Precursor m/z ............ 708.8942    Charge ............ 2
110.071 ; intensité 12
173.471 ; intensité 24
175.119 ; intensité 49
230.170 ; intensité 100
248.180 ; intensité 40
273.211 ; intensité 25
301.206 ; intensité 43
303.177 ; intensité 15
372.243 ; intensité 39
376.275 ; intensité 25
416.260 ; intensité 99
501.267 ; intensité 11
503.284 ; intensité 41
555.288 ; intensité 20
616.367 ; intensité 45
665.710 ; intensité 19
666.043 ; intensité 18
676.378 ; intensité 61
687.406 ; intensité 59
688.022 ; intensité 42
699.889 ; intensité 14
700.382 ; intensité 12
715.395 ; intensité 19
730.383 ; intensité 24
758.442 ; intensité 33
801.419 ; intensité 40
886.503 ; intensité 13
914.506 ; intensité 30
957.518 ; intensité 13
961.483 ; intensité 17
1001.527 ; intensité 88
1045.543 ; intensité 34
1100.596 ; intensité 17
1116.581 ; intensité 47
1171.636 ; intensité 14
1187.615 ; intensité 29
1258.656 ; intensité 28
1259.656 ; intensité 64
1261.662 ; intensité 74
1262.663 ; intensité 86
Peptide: [+229.1629]-AAMLAAQDVAAR 0.99
Modifications: a TMT 6/10/11-plex tag on the N-terminus; Error: -1.4 ppm; Intensity explained: 58%; Cleavages seen: 11 of 11; Organism: Chaetomium thermophilum; Observed mass: 1415.774 Da
Fragment annotation: 230.170 intact tag | 416.260 y_4+ | 1001.527 b_8+ | 687.406 b_5+ | 175.119 y_1+ | 1116.581 y_11+ | 616.367 b_4+ | 301.206 b_1+ | 503.284 b_3+ | 801.419 y_8+ | 372.243 b_2+ | 1045.543 y_10+ | 758.442 b_6+ | 914.506 y_9+ | 273.211 a_1+ | 730.383 y_7+ | 1100.596 b_9+ | 699.889 prec-H2O++ | 1171.636 b_10+ | 886.503 b_7+ | 700.382 prec-NH3++

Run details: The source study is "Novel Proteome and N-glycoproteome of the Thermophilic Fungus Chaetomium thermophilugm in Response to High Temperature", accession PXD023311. The biological material was derived from Thermochaetoides thermophila. Experimental condition: strain: CGMCC 3.17990; material: mycelium; medium: CCM medium; time: 3 days growth; temperature: 30, 50 and 55 °C mixed in one TMT set; fraction: 10. Peptides were produced with trypsin as the protease. Measured on Q Exactive Plus (HCD).